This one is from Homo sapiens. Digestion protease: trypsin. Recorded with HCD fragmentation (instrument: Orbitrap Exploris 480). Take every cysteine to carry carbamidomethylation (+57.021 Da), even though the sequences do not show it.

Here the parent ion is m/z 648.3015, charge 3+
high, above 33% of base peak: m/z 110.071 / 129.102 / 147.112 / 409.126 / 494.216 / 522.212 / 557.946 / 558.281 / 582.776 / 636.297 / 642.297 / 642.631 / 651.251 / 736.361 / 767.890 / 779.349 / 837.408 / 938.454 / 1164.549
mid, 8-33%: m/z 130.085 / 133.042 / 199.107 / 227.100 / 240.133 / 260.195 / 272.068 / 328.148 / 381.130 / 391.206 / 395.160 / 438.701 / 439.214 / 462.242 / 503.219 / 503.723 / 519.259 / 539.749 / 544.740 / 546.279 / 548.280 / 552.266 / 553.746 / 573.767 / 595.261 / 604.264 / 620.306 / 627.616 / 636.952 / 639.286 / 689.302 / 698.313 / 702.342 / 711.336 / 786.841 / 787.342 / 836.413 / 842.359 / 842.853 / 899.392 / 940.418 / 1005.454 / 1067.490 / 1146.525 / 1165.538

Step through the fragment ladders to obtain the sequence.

Precursor at m/z 648.3015 and 3+, hence neutral mass 1941.883 Da.

The y ladder begins at 19.018 (water plus a proton) and is read from the C-terminus:
y1 147.112: +128.094 = K
y2 260.195: +113.083 = L/I
y4 548.280: +288.085 = tentatively C(+57.02) + Q, order unknown
y6 736.361: +188.081 = tentatively G + M, or S + T, order unknown
y7 837.408: +101.047 = T
y8 938.454: +101.046 = T
y9 1067.490: +129.036 = E
y10 1164.549: +97.059 = P
The last y ion falls 778.34 short of MH+, which corresponds to a gap, not read here

The b series is read from the N-terminus and starts from a proton (1.007):
b? 272.068: +271.061 = a gap, not read here
b? 409.126: +137.058 = H
b? 522.212: +113.086 = L/I
b? 651.251: +129.039 = E
b? 779.349: +128.098 = K
b? 1005.454: +226.105 = tentatively E + P, order unknown

So far the sequence reads {271.061}HLEKPETT{188.081}{288.085}LK, with masses in place of the unread parts. I and L are not distinguished.

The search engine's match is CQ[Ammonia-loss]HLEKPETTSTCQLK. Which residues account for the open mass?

271.061 = C[Carbamidomethyl]Q[Ammonia-loss] (calculated 271.063)
188.081 = ST (calculated 188.080)
288.085 = C[Carbamidomethyl]Q (calculated 288.089)
Whole peptide: calculated 1941.892 Da, measured 1941.883.

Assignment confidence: good
Ion assignments:
mz,ion
110.07,immonium H
129.10,y1-H2O+
130.09,y1-NH3+
133.04,a1+
147.11,y1+
199.11,int(PE-CO)
227.10,int(PE)
260.20,y2+
272.07,b2+
328.15,int(PET)
381.13,a3+
409.13,b3+
438.70,b7++
494.22,b8-H2O++
503.22,b8++
503.72,b8++ iso1
522.21,b4+
544.74,b9-H2O++
548.28,y4+
553.75,b9++
557.95,y14+++
558.28,y14+++ iso1
573.77,y10-H2O++
582.78,y10++
595.26,b10-H2O++
604.26,b10++
642.30,precursor-H2O+++
642.63,precursor-NH3+++
651.25,b5+
689.30,b12-H2O++
698.31,b12++
702.34,y12-H2O++
711.34,y12++
736.36,y6+
767.89,y13++
779.35,b6+
836.41,y14++
837.41,y7+
842.36,b14++
938.45,y8+
1005.45,b8+
1067.49,y9+
1146.53,y10-H2O+
1164.55,y10+